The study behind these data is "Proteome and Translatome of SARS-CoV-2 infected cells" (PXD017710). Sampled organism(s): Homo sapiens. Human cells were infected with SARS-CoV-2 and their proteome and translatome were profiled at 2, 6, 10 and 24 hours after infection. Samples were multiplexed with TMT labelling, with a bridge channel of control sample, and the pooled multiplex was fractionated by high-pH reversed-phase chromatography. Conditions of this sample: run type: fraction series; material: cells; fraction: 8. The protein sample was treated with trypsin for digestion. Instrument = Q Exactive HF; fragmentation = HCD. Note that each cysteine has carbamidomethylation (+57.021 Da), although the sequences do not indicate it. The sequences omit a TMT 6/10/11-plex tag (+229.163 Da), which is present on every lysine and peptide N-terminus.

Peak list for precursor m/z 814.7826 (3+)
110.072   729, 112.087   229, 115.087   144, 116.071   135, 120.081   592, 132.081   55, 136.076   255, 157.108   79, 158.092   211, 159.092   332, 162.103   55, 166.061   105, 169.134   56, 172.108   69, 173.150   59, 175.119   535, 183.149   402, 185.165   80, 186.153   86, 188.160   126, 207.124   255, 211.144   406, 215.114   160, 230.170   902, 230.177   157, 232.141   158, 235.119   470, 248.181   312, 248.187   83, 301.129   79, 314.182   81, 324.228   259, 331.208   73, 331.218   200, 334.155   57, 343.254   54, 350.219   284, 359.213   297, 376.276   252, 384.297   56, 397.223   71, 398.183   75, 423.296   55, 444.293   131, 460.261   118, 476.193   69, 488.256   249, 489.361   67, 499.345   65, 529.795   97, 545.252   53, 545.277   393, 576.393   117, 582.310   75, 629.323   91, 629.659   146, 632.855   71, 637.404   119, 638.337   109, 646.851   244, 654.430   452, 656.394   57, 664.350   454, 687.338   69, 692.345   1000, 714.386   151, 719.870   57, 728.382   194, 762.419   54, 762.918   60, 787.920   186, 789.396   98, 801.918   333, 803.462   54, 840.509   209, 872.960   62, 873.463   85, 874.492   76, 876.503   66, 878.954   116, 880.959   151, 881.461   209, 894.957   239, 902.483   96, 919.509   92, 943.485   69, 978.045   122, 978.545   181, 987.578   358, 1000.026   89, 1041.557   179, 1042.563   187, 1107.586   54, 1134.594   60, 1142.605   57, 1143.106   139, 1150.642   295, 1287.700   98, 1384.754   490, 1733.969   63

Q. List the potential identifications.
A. EEGFPIRPHYFWPLLVGR
Est. probability: 99%

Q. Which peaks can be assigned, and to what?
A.
175.12	y1
232.14	y2
331.21	y3
444.29	y4
654.43	y6
840.51	y7
987.58	y8
1150.64	y9
1287.70	y10
1384.75	y11
978.05	y16²⁺
1042.56	y17²⁺
359.21	b1
488.26	b2
545.28	b3
692.35	b4
789.40	b5
902.48	b6
529.80	b7²⁺
646.85	b9²⁺
728.38	b10²⁺
801.92	b11²⁺
894.96	b12²⁺
943.49	b13²⁺
1000.03	b14²⁺
157.11	y1-H2O
158.09	y1-NH3
215.11	y2-NH3
314.18	y3-NH3
637.40	y6-NH3
762.42	y12-NH3²⁺
1733.97	y14-NH3
1041.56	b7-NH3
638.34	b9-NH3²⁺
719.87	b10-NH3²⁺
331.22	a1
460.26	a2
664.35	a4
874.49	a6
183.15	internal-PI-CO
207.12	internal-PH-CO
211.14	internal-PI
235.12	internal-PH
301.13	internal-HY
324.23	internal-PLL
334.16	internal-FW
397.22	internal-WPL
398.18	internal-PHY
423.30	internal-PLLV
545.25	internal-PHYF
110.07	imm. H
112.09	imm. R-NH3
120.08	imm. F
136.08	imm. Y
159.09	imm. W
230.17	whole tag
762.92	y12-NH3²⁺+i
978.55	y16²⁺+i

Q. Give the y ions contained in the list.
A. y1, y2, y3, y4, y6, y7, y8, y9, y10, y11, y16 and y17.

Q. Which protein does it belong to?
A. Leucine-rich PPR motif-containing protein, mitochondrial (LRPPRC, P42704), residues 432 to 449.